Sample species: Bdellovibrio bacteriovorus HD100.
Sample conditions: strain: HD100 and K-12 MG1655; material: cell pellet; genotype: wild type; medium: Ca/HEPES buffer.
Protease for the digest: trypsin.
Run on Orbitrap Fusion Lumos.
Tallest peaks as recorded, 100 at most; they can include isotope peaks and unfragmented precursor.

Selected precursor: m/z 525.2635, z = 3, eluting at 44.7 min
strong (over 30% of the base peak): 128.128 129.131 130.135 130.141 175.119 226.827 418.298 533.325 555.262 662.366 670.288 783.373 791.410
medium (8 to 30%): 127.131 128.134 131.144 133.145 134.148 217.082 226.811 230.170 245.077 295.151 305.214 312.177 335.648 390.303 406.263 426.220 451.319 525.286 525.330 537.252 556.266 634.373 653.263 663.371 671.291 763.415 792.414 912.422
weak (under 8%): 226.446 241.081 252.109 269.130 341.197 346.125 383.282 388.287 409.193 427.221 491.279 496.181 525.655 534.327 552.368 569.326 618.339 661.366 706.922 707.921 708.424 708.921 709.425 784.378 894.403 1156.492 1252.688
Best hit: (+304.21)-IDEELDENHR
ID confidence: 99%
Modifications: a TMTpro tag on the N-terminus
Formula: C59[13C]7H105N17[15N]2O25
Theoretical neutral mass: 1572.7705 Da
Share of listed intensity explained: 85%
Cleavages seen: 9 of 9
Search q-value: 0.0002
Protein match: Bdellovibrio beta-sandwich domain-containing protein (Bd1046, Q6MP22)
Measured neutral mass: 1572.769 Da
Stretches of unproven order: none
Annotation:
y1: 175.119
y2: 312.177
y3: 426.220
y4: 555.262
y5: 670.288
y5^2: 335.648
y6: 783.373
y7: 912.422
y9: 1156.492
b1: 418.298
b2: 533.325
b3: 662.366
b4: 791.410
y2-17: 295.151
y3-17: 409.193
y4-18: 537.252
y4-18^2: 269.130
y5-17: 653.263
y7-18: 894.403
a1: 390.303
a3: 634.373
a4: 763.415
int DE-28: 217.082
int DE: 245.077
int NH: 252.109
int DENH: 496.181
cleaved tag: 305.214
reporter: 127.131
reporter: 128.128
reporter: 128.134
reporter: 129.131
reporter: 130.135
reporter: 130.141
reporter: 131.144
reporter: 133.145
reporter: 134.148
y3 13C: 427.221
b2 13C: 534.327
y4 13C: 556.266
b3 13C: 663.371
y5 13C: 671.291
y6 13C: 784.378
b4 13C: 792.414